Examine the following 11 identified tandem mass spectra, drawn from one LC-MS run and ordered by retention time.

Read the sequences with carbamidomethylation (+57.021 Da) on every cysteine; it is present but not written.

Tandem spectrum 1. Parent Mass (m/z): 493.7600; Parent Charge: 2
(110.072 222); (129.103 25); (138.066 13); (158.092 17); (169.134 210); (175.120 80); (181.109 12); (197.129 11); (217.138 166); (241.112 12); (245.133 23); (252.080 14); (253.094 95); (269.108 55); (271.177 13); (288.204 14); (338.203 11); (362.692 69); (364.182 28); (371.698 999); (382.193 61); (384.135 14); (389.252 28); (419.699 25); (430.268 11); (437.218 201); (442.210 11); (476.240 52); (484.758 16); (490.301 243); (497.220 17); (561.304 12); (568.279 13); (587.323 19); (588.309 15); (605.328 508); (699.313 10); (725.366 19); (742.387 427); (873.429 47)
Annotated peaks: 110.07 is immonium H; 158.09 is y1-NH3; 175.12 is y1; 217.14 is a2; 241.11 is int(MH-CO); 245.13 is b2; 253.09 is int(HD); 269.11 is int(MH); 271.18 is y2-NH3; 288.20 is y2; 362.69 is y6-H2O++; 364.18 is b3-H2O; 371.70 is y6++; 382.19 is b3; 384.14 is int(MHD); 389.25 is y3; 437.22 is y7++; 484.76 is p-H2O++; 490.30 is y4; 497.22 is b4; 587.32 is y5-H2O; 605.33 is y5; 699.31 is b6; 725.37 is y6-NH3; 742.39 is y6; 873.43 is y7
Sequence: LMHDTTLR, confident, 99%
Chemical formula: C41H71N13O13S
Theoretical neutral mass: 985.5015 Da
Mass error: +4.0 ppm
Source protein: Glycerophosphodiester phosphodiesterase domain-containing protein 5 (GDPD5, Q8WTR4)
Taxon: Homo sapiens
Residues the ladder does not order: none

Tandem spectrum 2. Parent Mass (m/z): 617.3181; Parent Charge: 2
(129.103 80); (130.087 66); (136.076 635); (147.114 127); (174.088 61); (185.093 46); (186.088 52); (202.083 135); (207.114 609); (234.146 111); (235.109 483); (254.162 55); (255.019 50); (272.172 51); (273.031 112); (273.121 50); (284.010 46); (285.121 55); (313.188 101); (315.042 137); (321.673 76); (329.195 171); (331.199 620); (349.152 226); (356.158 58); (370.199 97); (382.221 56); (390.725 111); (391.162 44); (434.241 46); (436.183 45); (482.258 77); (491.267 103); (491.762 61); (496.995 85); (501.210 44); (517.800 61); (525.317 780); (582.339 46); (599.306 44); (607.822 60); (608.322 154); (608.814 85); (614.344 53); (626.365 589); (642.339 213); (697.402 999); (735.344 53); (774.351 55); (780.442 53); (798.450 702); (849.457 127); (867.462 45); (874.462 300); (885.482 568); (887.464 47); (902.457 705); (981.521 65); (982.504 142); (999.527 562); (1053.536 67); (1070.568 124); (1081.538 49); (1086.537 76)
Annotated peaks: 136.08 is immonium Y; 174.09 is int(NS-CO); 186.09 is int(AN); 202.08 is int(NS); 207.11 is a2; 235.11 is b2; 254.16 is y2-H2O; 272.17 is y2; 273.12 is int(ANS); 329.20 is y3; 349.15 is b3; 390.73 is y8-H2O++; 434.24 is y9-H2O++; 436.18 is b4; 491.27 is y10-H2O++; 525.32 is y5; 626.37 is y6; 697.40 is y7; 780.44 is y8-H2O; 798.45 is y8; 885.48 is y9; 981.52 is y10-H2O; 982.50 is y10-NH3; 999.53 is y10; 1053.54 is y11-NH3; 1070.57 is y11
Sequence: YANSTATPVGPR, confident, 99%
Chemical formula: C53H84N16O18
Theoretical neutral mass: 1232.6149 Da
Mass error: +5.4 ppm
Source protein: Glycerophosphodiester phosphodiesterase domain-containing protein 5 (GDPD5, Q8WTR4)
Taxon: Homo sapiens
Residues the ladder does not order: P8-V9, P11-R12

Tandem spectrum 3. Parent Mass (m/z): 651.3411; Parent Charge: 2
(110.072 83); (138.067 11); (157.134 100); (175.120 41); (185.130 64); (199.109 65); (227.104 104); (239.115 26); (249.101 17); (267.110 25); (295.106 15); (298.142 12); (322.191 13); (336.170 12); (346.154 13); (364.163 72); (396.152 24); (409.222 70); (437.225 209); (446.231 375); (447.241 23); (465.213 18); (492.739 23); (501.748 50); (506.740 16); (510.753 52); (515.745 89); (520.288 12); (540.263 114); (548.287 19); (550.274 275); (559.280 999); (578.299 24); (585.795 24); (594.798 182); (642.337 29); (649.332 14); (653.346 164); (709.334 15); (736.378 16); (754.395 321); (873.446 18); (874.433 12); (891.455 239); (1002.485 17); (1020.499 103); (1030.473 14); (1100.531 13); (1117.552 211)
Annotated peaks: 110.07 is immonium H; 157.13 is a2; 175.12 is y1; 185.13 is b2; 199.11 is int(PE-CO); 227.10 is int(PE); 239.12 is int(HT); 249.10 is int(EH-H2O); 267.11 is int(EH); 298.14 is int(APE); 322.19 is y2; 346.15 is int(PEH-H2O); 364.16 is int(PEH); 409.22 is y3; 437.23 is y7-H2O++; 446.23 is y7++; 465.21 is int(PEHT); 501.75 is y8-H2O++; 510.75 is y8++; 520.29 is a5; 540.26 is y4; 548.29 is b5; 550.27 is y9-H2O++; 559.28 is y9++; 578.30 is int(PEHTL); 585.80 is y10-H2O++; 594.80 is y10++; 642.34 is p-H2O++; 649.33 is b6; 653.35 is y5; 709.33 is int(PEHTLM); 736.38 is y6-H2O; 754.40 is y6; 873.45 is y7-H2O; 874.43 is y7-NH3; 891.46 is y7; 1002.49 is y8-H2O; 1020.50 is y8; 1100.53 is y9-NH3; 1117.55 is y9
Sequence: LAPEHTLMSFR, confident, 99%
Chemical formula: C58H92N16O16S
Theoretical neutral mass: 1300.6598 Da
Mass error: +6.0 ppm
Source protein: Glycerophosphodiester phosphodiesterase domain-containing protein 5 (GDPD5, Q8WTR4)
Taxon: Homo sapiens
Residues the ladder does not order: none

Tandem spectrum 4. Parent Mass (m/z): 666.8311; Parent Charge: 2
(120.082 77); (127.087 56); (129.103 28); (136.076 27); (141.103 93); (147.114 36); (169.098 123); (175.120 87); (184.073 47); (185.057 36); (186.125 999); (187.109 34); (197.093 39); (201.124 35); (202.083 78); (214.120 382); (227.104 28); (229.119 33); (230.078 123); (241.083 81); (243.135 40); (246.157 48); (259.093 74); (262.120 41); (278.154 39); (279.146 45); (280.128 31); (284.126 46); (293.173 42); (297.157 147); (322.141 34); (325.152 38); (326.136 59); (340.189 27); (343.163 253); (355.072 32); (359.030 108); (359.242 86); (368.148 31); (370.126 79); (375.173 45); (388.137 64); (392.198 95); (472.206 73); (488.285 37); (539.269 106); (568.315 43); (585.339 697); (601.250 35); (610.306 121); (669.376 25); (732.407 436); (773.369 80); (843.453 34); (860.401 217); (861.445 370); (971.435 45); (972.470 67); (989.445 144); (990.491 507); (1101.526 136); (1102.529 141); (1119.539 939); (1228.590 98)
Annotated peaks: 120.08 is immonium F; 175.12 is y1; 186.13 is a2; 197.09 is b2-NH3; 201.12 is int(VE-CO); 214.12 is b2; 227.10 is int(PE); 229.12 is int(VE); 241.08 is int(EE-H2O); 243.14 is int(EL); 246.16 is y2; 259.09 is int(EE); 293.17 is y5++; 325.15 is b3-H2O; 326.14 is b3-NH3; 340.19 is int(PEL); 343.16 is b3; 359.24 is y3; 370.13 is int(EEE-H2O); 388.14 is int(EEE); 472.21 is b4; 488.29 is y4; 568.32 is y5-NH3; 585.34 is y5; 601.25 is b5; 732.41 is y6; 861.45 is y7; 990.49 is y8; 1101.53 is y9-H2O; 1102.53 is y9-H2O isotope; 1119.54 is y9
Sequence: NVEEEFPELAR, confident, 99%
Chemical formula: C58H89N15O21
Theoretical neutral mass: 1331.6357 Da
Mass error: +8.9 ppm
Source protein: Glycerophosphodiester phosphodiesterase domain-containing protein 5 (GDPD5, Q8WTR4)
Taxon: Homo sapiens
Residues the ladder does not order: N1-V2

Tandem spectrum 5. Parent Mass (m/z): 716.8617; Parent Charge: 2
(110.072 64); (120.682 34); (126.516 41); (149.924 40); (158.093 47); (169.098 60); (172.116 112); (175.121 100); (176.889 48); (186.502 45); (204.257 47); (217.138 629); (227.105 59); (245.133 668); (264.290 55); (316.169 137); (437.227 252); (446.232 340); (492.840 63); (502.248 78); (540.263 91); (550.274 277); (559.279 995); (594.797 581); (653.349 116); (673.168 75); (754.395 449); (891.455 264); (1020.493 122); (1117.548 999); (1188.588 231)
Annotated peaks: 110.07 is immonium H; 158.09 is y1-NH3; 169.10 is int(AP); 175.12 is y1; 217.14 is a2; 227.11 is int(PE); 245.13 is b2; 316.17 is b3; 437.23 is y7-H2O++; 446.23 is y7++; 540.26 is y4; 550.27 is y9-H2O++; 559.28 is y9++; 594.80 is y10++; 653.35 is y5; 754.40 is y6; 891.46 is y7; 1020.49 is y8; 1117.55 is y9; 1188.59 is y10
Sequence: MLAPEHTLMSFR, confident, 99%
Chemical formula: C63H101N17O17S2
Theoretical neutral mass: 1431.7003 Da
Mass error: +6.0 ppm
Source protein: Glycerophosphodiester phosphodiesterase domain-containing protein 5 (GDPD5, Q8WTR4)
Taxon: Homo sapiens
Residues the ladder does not order: M1-L2, M9-F11

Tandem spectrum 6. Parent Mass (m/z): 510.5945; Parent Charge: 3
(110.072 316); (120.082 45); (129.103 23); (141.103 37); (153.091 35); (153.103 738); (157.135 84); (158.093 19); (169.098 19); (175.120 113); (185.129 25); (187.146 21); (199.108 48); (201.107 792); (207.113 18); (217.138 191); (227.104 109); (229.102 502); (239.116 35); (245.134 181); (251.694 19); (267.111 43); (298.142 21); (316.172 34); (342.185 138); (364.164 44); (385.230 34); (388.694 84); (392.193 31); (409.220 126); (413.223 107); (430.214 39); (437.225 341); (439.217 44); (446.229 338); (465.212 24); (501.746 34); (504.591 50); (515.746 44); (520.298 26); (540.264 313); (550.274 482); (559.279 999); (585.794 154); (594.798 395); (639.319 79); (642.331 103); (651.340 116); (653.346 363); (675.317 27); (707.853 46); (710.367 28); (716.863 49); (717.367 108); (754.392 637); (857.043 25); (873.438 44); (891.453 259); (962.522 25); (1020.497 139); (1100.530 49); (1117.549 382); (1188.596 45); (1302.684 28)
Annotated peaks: 110.07 is immonium H; 120.08 is immonium F; 141.10 is int(AP-CO); 157.14 is int(LA-CO); 158.09 is y1-NH3; 169.10 is int(AP); 175.12 is y1; 185.13 is int(LA); 199.11 is int(PE-CO); 201.11 is a2; 217.14 is int(ML-CO); 227.10 is int(PE); 229.10 is b2; 239.12 is int(HT); 245.13 is int(ML); 267.11 is int(EH); 298.14 is int(APE); 316.17 is int(MLA); 342.19 is b3; 364.16 is int(PEH); 385.23 is a4; 388.69 is b7++; 392.19 is y3-NH3; 409.22 is y3; 413.22 is b4; 430.21 is b8-H2O++; 437.23 is y7-H2O++; 439.22 is b8++; 446.23 is y7++; 465.21 is int(PEHT); 501.75 is y8-H2O++; 504.59 is p-H2O+++; 540.26 is y4; 550.27 is y9-H2O++; 559.28 is y9++; 585.79 is y10-H2O++; 594.80 is y10++; 639.32 is b6; 642.33 is y11-H2O++; 651.34 is y11++; 653.35 is y5; 707.85 is y12-H2O++; 716.86 is y12++; 754.39 is y6; 873.44 is y7-H2O; 891.45 is y7; 1020.50 is y8; 1100.53 is y9-NH3; 1117.55 is y9; 1188.60 is y10
Sequence: PMLAPEHTLMSFR, confident, 99%
Chemical formula: C68H108N18O18S2
Theoretical neutral mass: 1528.7530 Da
Mass error: +5.6 ppm
Source protein: Glycerophosphodiester phosphodiesterase domain-containing protein 5 (GDPD5, Q8WTR4)
Taxon: Homo sapiens
Residues the ladder does not order: S11-F12

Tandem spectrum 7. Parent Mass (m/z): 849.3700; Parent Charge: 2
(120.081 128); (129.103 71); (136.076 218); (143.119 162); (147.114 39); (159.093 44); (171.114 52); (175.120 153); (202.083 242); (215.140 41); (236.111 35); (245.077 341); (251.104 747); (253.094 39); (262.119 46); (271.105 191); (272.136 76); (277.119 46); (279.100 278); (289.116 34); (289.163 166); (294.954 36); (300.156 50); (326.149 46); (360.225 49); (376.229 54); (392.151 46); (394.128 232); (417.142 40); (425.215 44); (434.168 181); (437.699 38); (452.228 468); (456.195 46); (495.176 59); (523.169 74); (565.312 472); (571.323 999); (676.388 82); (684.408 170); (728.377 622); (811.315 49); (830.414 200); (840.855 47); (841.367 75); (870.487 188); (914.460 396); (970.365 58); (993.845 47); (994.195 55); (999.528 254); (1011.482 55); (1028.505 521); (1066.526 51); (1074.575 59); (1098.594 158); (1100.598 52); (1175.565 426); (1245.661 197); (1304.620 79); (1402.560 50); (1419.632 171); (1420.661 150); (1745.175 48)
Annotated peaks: 120.08 is immonium F; 136.08 is immonium Y; 159.09 is immonium W; 175.12 is y1; 245.08 is int(DE); 251.10 is a2; 262.12 is int(FN); 272.14 is y2-NH3; 277.12 is int(EF); 279.10 is b2; 289.16 is y2; 392.15 is int(DEF); 394.13 is b3; 452.23 is y3; 495.18 is a4; 523.17 is b4; 565.31 is y4; 728.38 is y5; 840.86 is p-NH3++; 914.46 is y6; 970.37 is b7; 1011.48 is y7-NH3; 1028.51 is y7; 1175.57 is y8; 1304.62 is y9; 1419.63 is y10
Sequence: DYDEFNWYLYNR, confident, 99%
Chemical formula: C80H100N18O24
Theoretical neutral mass: 1696.7158 Da
Mass error: +5.7 ppm
Source protein: Glycerophosphodiester phosphodiesterase domain-containing protein 5 (GDPD5, Q8WTR4)
Taxon: Homo sapiens
Residues the ladder does not order: D1-Y2

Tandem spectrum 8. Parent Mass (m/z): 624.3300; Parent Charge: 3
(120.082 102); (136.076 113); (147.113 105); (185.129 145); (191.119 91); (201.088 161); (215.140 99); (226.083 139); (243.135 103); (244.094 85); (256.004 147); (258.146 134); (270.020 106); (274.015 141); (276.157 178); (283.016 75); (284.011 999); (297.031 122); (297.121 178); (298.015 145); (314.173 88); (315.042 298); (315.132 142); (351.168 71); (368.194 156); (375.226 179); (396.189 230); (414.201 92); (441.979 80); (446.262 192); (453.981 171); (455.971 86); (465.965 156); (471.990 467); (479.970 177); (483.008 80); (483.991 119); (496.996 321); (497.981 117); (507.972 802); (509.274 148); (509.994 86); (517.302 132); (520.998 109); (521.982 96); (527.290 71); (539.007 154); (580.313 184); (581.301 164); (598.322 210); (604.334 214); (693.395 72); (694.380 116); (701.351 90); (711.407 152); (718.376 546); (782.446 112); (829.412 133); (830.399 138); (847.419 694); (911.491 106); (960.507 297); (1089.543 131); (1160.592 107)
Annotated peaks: 147.11 is y1; 185.13 is int(LA); 201.09 is int(AQ[+0.9840]); 215.14 is int(Q[+0.9840]I-CO); 226.08 is b2-H2O; 243.14 is int(Q[+0.9840]I); 244.09 is b2; 258.15 is y2-H2O; 276.16 is y2; 297.12 is b3-H2O; 314.17 is int(LAQ[+0.9840]); 315.13 is b3; 375.23 is y3; 396.19 is b4-H2O; 414.20 is b4; 446.26 is y4; 509.27 is b5-H2O; 517.30 is y5; 527.29 is b5; 580.31 is b6-H2O; 581.30 is b6-NH3; 598.32 is b6; 604.33 is y6; 693.40 is b7-H2O; 694.38 is b7-NH3; 701.35 is y7-NH3; 711.41 is b7; 718.38 is y7; 782.45 is b8; 829.41 is y8-H2O; 830.40 is y8-NH3; 847.42 is y8; 911.49 is b9; 960.51 is y9; 1089.54 is y10; 1160.59 is y11
Sequence: ENAVLALAQ[+0.9840]IENSAAVEK, fairly confident, 90%
Chemical formula: C80H135N21O30
Theoretical neutral mass: 1869.9684 Da
Mass error: -0.1 ppm
Source protein: Guanylate-binding protein 2 (GBP2, P32456)
Taxon: Homo sapiens
Residues the ladder does not order: E1-N2

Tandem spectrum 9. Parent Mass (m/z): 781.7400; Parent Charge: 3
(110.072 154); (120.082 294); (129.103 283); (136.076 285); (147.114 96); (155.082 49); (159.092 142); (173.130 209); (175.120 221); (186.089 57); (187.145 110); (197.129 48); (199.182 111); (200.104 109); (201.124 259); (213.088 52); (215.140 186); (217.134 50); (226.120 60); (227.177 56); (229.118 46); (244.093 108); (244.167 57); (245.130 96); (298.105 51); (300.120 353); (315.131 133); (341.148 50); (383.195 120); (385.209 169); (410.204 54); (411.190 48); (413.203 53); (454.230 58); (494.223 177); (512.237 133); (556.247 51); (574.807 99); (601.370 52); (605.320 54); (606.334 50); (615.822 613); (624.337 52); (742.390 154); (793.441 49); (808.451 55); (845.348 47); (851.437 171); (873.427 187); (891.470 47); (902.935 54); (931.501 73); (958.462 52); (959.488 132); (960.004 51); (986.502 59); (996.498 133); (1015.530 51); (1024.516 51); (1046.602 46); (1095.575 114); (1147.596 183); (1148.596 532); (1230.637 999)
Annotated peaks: 110.07 is immonium H; 120.08 is immonium F; 173.13 is int(IS-CO); 175.12 is y1; 187.15 is int(IT-CO); 197.13 is int(VP); 200.10 is b2; 201.12 is int(IS); 215.14 is int(IT); 217.13 is int(PF-CO); 229.12 is int(DI); 245.13 is int(PF); 298.11 is b3-NH3; 315.13 is b3; 385.21 is int(LDGV); 410.20 is b4-H2O; 411.19 is b4-NH3; 512.24 is b5-NH3; 605.32 is y5; 615.82 is y10++; 624.34 is b6-H2O; 742.39 is y6; 851.44 is y15++; 873.43 is y7; 986.50 is y8; 996.50 is b10-H2O; 1095.58 is b11-H2O; 1230.64 is y10
Sequence: QADITISLDGVPFLMHDTTLR, fairly confident, 90%
Chemical formula: C103H167N27O33S
Theoretical neutral mass: 2342.1940 Da
Mass error: +1.8 ppm
Source protein: Glycerophosphodiester phosphodiesterase domain-containing protein 5 (GDPD5, Q8WTR4)
Taxon: Homo sapiens
Residues the ladder does not order: Q1-A2, I4-I6, S7-V11, P12-F13, D17-L20

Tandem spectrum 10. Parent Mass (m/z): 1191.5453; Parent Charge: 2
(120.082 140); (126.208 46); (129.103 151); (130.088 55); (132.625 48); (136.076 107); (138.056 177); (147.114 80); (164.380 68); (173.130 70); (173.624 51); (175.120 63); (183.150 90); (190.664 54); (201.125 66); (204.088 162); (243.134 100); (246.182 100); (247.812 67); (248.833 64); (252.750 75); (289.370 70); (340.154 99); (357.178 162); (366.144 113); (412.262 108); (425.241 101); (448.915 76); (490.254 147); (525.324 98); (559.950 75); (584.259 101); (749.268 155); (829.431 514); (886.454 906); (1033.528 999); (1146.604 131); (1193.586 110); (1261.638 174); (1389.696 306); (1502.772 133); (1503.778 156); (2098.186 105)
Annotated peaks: 120.08 is immonium F; 129.10 is y1-H2O; 130.09 is y1-NH3; 147.11 is y1; 243.13 is int(LE); 246.18 is y2; 357.18 is int(LQD); 490.25 is y4; 584.26 is int(PLEED); 829.43 is y7; 886.45 is y8; 1033.53 is y9; 1146.60 is y10; 1261.64 is y11; 1389.70 is y12; 1502.77 is y13; 1503.78 is y13 isotope
Sequence: [+42.0106]-SDCCMALLQDIFGPLEEDVK, confident, 99%
Chemical formula: C101H160N24O36S3
Theoretical neutral mass: 2381.0589 Da
Mass error: +7.2 ppm
Source protein: Guanylate-binding protein 2 (GBP2, P32456)
Taxon: Homo sapiens
Residues the ladder does not order: S1-L7, P14-E16, E17-D18

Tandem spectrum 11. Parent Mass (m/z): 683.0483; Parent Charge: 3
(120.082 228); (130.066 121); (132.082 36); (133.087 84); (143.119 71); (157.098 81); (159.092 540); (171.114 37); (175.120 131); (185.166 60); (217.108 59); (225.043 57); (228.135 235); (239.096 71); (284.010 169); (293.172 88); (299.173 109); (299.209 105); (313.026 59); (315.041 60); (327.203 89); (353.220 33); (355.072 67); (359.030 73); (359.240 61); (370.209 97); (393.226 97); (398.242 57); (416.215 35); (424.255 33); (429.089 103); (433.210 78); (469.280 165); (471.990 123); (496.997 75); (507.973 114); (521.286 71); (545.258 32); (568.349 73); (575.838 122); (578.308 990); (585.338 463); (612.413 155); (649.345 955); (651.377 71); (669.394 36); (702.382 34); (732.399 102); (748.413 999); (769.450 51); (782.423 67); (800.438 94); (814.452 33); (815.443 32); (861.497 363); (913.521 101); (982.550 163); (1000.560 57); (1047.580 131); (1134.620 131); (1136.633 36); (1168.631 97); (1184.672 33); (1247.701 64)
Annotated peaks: 120.08 is immonium F; 143.12 is int(AV-CO); 157.10 is b2; 159.09 is immonium W; 171.11 is int(AV); 175.12 is y1; 228.14 is b3; 299.17 is int(GAVA); 299.21 is a4; 327.20 is b4; 393.23 is y3; 398.24 is b5; 469.28 is b6; 521.29 is y4; 568.35 is b7; 578.31 is y5; 649.35 is y6; 669.39 is b8; 748.41 is y7; 782.42 is b9-H2O; 800.44 is b9; 861.50 is y8; 913.52 is b10; 982.55 is b11-H2O; 1000.56 is b11; 1047.58 is y9; 1134.62 is y10; 1168.63 is b12-H2O; 1247.70 is y11
Sequence: VGAVAAVTMLSWIVAGQFAR, confident, 99%
Chemical formula: C94H151N25O24S
Theoretical neutral mass: 2046.1085 Da
Mass error: +7.1 ppm
Source protein: Glycerophosphodiester phosphodiesterase domain-containing protein 5 (GDPD5, Q8WTR4)
Taxon: Homo sapiens
Residues the ladder does not order: V1-G2, F18-A19

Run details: Derived from Homo sapiens. The spectra were recorded with HCD fragmentation.